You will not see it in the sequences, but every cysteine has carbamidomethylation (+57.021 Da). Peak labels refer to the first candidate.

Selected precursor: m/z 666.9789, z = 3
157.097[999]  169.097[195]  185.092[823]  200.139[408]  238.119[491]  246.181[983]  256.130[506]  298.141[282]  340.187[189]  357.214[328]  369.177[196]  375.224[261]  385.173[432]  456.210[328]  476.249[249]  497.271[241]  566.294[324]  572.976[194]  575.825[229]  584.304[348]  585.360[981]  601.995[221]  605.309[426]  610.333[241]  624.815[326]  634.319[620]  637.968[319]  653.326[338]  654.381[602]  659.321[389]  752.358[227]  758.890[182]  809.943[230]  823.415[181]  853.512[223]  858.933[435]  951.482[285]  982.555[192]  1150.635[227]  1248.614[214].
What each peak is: y2 246.181; y3 375.224; y5 585.360; y6 752.358; y8 951.482; y8(2+) 476.249; y11 1248.614; y11(2+) 624.815; y17(3+) 637.968; b2 185.092; b3 256.130; b4 385.173; b5 456.210; b6 584.304; y3-H2O 357.214; y6-H3PO4 654.381; y8-H3PO4 853.512; y9-H3PO4 982.555; y11-H3PO4 1150.635; y11-H3PO4(2+) 575.825; y12-H3PO4(2+) 659.321; y14-H3PO4(2+) 758.890; y15-H3PO4(2+) 823.415; y16-H3PO4(2+) 858.933; b3-H2O 238.119; b6-H2O 566.294; b7-H3PO4 653.326; a2 157.097; parent-H3PO4(3+) 634.319; internal PA 169.097; internal AK 200.139; internal PAE 298.141; internal PIE 340.187; internal PAEA 369.177; internal PAEAK 497.271
Candidate: SPAEAKS(+79.97)PAEAKS(+79.97)PIEVK
Posterior probability: 99%
PTMs: phosphorylation on S7 and phosphorylation on S13
Elemental formula: C80H137N21O34P2
Calculated monoisotopic mass: 1997.9112 Da
Explained intensity: 91%
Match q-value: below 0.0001
Source protein: Neurofilament heavy polypeptide (Nefh, P19246)
Organism: Mus musculus
Measured neutral mass: 1997.915 Da
Order taken from the database: P8-E10, A11-K12, P14-I15, V17-K18

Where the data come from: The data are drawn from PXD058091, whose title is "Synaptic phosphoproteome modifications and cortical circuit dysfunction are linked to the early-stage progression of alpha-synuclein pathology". Origin (species): Mus musculus. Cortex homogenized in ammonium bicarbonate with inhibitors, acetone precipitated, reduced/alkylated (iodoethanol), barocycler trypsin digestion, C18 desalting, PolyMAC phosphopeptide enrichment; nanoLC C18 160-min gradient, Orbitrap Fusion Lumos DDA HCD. Experimental condition: strain: C57; material: sensorimotor cortex homogenate; treatment: alpha-synuclein preformed fibrils; time: 3 months post-injection; extract: phosphopeptide enrichment (PolyMAC). Enzyme used for proteolysis: trypsin. Fragmentation: HCD; instrument: Orbitrap Fusion Lumos.